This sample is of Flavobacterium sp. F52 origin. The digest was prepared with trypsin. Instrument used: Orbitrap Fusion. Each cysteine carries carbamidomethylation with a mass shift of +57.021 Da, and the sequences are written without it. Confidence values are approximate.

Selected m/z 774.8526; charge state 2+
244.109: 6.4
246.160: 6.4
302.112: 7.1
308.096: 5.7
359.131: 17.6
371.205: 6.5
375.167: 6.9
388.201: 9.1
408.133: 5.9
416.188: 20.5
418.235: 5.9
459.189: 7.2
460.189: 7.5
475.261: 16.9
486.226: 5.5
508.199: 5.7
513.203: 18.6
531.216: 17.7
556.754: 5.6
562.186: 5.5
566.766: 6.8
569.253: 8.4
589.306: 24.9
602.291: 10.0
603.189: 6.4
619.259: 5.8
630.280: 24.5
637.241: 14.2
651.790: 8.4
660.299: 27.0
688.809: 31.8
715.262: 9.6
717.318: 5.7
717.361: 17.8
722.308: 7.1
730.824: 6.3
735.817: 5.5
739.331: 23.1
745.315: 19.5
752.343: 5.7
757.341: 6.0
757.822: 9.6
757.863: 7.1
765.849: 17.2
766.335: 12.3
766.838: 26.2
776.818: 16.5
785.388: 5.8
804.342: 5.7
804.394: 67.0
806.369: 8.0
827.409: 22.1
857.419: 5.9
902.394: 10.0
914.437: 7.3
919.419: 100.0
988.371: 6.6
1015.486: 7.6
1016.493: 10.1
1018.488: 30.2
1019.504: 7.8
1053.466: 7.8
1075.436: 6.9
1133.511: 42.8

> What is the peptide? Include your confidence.
ATGWDVDSQNGTAAR (confidence 99%)

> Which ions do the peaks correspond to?
418.235 -> y4; 475.261 -> y5 +G; 589.306 -> y6 +N; 717.361 -> y7 +Q; 804.394 -> y8 +S; 919.419 -> y9 +D; 1018.488 -> y10 +V; 1133.511 -> y11 +D; 660.299 -> y12 2+ +W; 688.809 -> y13 2+ +G; 739.331 -> y14 2+ +T; 416.188 -> b4; 531.216 -> b5 +D; 630.280 -> b6 +V; 745.315 -> b7 +D; 902.394 -> y9-NH3; 651.790 -> y12-NH3 2+; 730.824 -> y14-NH3 2+; 513.203 -> b5-H2O; 602.291 -> a6; 717.318 -> a7; 765.849 -> precursor-H2O 2+; 766.335 -> precursor-NH3 2+; 244.109 -> int(GW); 302.112 -> int(WD); 359.131 -> int(GWD)